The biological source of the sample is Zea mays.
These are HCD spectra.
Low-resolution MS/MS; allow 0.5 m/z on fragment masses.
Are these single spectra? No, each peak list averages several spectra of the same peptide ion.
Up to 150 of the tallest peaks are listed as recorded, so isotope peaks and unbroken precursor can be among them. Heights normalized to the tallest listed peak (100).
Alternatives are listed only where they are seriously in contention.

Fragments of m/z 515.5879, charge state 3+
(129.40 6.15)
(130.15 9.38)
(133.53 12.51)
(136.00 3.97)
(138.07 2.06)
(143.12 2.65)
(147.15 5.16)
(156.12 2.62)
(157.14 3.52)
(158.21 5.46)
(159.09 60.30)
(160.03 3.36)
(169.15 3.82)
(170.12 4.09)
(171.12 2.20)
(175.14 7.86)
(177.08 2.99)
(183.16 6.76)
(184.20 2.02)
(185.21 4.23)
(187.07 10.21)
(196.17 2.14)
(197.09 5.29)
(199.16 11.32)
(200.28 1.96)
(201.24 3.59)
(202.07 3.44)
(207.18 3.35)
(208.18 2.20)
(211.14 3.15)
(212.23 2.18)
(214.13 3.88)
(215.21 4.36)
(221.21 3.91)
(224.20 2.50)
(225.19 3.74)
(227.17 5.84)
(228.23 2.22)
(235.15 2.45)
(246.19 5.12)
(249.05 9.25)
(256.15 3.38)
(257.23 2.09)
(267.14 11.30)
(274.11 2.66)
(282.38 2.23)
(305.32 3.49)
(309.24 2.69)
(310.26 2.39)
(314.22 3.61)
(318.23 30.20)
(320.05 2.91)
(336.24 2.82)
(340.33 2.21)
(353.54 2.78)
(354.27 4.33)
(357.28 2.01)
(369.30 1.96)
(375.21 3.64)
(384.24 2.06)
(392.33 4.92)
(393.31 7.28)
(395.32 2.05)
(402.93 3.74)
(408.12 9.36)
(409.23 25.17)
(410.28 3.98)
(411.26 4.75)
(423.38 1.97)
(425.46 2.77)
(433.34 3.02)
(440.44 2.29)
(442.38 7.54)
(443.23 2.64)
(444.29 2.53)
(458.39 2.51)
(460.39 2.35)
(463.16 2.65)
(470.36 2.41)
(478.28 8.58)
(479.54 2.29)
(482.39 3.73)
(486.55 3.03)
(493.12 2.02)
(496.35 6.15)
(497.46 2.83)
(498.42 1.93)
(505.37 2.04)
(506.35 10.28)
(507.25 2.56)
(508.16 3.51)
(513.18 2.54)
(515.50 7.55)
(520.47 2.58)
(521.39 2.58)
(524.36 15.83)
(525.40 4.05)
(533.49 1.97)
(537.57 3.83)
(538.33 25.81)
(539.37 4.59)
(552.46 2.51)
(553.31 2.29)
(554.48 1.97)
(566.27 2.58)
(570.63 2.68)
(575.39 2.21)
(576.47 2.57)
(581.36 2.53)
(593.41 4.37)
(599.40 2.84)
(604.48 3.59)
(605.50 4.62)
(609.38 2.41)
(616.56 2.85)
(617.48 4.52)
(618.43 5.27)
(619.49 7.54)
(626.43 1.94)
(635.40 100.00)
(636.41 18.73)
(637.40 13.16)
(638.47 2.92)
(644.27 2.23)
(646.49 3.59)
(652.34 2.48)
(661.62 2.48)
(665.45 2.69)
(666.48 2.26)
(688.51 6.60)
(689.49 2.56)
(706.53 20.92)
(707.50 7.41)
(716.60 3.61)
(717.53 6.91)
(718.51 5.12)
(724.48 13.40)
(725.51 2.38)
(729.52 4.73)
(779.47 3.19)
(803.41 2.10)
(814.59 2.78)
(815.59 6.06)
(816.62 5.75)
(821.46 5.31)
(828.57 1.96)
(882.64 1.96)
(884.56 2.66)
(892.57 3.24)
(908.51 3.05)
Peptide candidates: {"EHSGLLSWPESFR": "high, 99%"}
Calculated monoisotopic mass: 1543.7419 Da; Matched intensity: 40%; Bonds covered: 8 of 12; Residues the ladder does not order: E1-H2, S3-L5, S11-F12
Explained peaks:
  175.14 y1
  409.23 y3
  538.33 y4
  635.40 y5
  318.23 y5 2+
  821.46 y6
  908.51 y7
  267.14 b2
  524.36 b5
  724.48 b7
  506.35 b5-H2O
  159.09 immonium W
  410.28 y3 isotope
  507.25 b5-H2O isotope
  525.40 b5 isotope
  539.37 y4 isotope
  636.41 y5 isotope
  725.51 b7 isotope